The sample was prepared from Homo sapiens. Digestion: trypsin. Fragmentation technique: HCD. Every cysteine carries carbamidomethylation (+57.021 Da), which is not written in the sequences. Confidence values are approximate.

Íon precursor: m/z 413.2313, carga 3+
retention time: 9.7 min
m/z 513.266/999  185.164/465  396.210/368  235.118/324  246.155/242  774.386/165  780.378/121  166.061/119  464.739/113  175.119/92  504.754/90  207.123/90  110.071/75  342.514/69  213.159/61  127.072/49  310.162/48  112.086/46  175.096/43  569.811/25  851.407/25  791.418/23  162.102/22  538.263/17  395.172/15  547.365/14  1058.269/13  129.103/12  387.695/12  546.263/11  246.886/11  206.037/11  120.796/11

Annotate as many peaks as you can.
y1 +R = 175.119 | y2 +A = 246.155 | y4 +YE = 538.263 | y6 +PR = 791.418 | y6++ = 396.210 | y7++ +H = 464.739 | y7+++ = 310.162 | y8++ +P = 513.266 | y8+++ = 342.514 | y9++ +I = 569.811 | b2 +VI = 213.159 | y6-NH3 = 774.386 | y6-NH3++ = 387.695 | y8-NH3++ = 504.754 | a2 = 185.164 | PH-CO internal = 207.123 | PH internal = 235.118 | PRYE internal = 546.263 | PHPRYE internal = 780.378 | imm. H = 110.071 | imm. R-NH3 = 112.086

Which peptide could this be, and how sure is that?
VIPHPRYEAR
Probability: 0.99
Close rivals: nothing close